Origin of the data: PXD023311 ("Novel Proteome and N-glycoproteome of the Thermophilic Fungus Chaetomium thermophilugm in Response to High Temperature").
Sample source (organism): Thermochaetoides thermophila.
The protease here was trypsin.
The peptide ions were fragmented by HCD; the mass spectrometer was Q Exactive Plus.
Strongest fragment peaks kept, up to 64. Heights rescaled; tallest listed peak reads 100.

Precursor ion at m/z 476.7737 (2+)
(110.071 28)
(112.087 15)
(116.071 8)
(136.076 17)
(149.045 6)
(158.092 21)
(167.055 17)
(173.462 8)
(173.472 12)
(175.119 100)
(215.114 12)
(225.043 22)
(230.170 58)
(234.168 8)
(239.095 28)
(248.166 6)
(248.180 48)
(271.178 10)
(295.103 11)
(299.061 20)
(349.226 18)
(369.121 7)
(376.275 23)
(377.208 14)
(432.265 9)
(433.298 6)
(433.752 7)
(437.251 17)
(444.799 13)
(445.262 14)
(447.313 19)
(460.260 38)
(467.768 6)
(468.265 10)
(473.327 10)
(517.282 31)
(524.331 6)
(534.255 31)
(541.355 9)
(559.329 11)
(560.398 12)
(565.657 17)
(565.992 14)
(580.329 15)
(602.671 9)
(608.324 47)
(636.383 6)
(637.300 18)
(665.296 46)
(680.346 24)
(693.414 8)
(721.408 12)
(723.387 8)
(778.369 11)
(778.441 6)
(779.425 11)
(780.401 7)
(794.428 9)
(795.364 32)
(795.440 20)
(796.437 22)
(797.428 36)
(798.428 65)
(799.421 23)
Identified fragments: 175.119 -> y1 | 445.262 -> b3 | 608.324 -> b4 | 721.408 -> b5 | 158.092 -> y1-NH3 | 215.114 -> y2-NH3 | 580.329 -> a4 | 693.414 -> a5 | 467.768 -> precursor-H2O^2+ | 468.265 -> precursor-NH3^2+ | 112.087 -> immonium R-NH3 | 136.076 -> immonium Y | 230.170 -> cleaved tag
Suggested sequence: [+229.1629]-GTGYIGR, 0.95
Mods: a TMT 6/10/11-plex tag on the N-terminus
Chemical formula: C39[13C]4H70N11[15N]O12
Calculated monoisotopic mass: 951.5341 Da
Intensity explained: 27%
Measured neutral mass: 951.533 Da